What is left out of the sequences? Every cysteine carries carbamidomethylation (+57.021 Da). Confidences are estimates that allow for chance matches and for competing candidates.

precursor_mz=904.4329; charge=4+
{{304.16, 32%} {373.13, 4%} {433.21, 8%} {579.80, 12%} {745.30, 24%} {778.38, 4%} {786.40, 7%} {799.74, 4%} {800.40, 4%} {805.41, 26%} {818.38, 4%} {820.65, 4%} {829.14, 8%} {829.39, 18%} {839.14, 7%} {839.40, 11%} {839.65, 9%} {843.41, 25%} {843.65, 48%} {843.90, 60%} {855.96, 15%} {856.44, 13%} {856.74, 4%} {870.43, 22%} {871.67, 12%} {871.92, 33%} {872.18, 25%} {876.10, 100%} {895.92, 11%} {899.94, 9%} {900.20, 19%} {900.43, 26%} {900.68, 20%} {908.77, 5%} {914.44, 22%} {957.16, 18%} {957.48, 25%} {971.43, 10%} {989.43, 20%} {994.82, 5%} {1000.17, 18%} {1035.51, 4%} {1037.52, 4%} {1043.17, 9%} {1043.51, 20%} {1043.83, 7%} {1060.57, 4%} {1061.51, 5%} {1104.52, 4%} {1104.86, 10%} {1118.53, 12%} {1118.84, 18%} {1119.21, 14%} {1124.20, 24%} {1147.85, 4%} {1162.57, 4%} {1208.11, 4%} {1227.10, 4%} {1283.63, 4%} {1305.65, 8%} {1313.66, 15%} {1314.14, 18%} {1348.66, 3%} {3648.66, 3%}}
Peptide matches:
#1 MLGGEEEKDPDAQKKEEERQEALRQQEEER (good, 90%)
Modifications: none | Calculated mass: 3613.6914 Da | Intensity explained: 53% | Protein match: Complexin-2 (CPLX2, Q6PUV4) | Species: Homo sapiens | Neutral mass: 3613.702 Da
Ion assignments: y2 at 304.16, int. GGEE at 373.13, y3 at 433.21, y9^2+ at 579.80, y12^2+ at 786.40, y19^3+ at 805.41, y6 at 818.38, y27^4+ at 829.14, y27^4+ 13C at 829.39, b22^3+ at 843.41, y29^4+ at 871.67, y29^4+ 13C at 871.92, y29^4+ 13C2 at 872.18, y21^3+ at 876.10, prec-H2O^4+ at 899.94, prec-H2O^4+ 13C at 900.20, y22^3+ at 914.44, b9-H2O at 971.43, b9 at 989.43, y24^3+ at 1000.17, y16-NH3^2+ at 1035.51, y25^3+ at 1043.17, y25^3+ 13C at 1043.51, b27^3+ at 1061.51, b28^3+ at 1104.52, b28^3+ 13C at 1104.86, y28^3+ at 1124.20, y21^2+ at 1313.66

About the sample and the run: The biological material was derived from Homo sapiens. Experimental condition: material: cultured colon cancer cells; method: Q Exactive LC-MS/MS. Cleaved with trypsin. The fragmentation method was HCD.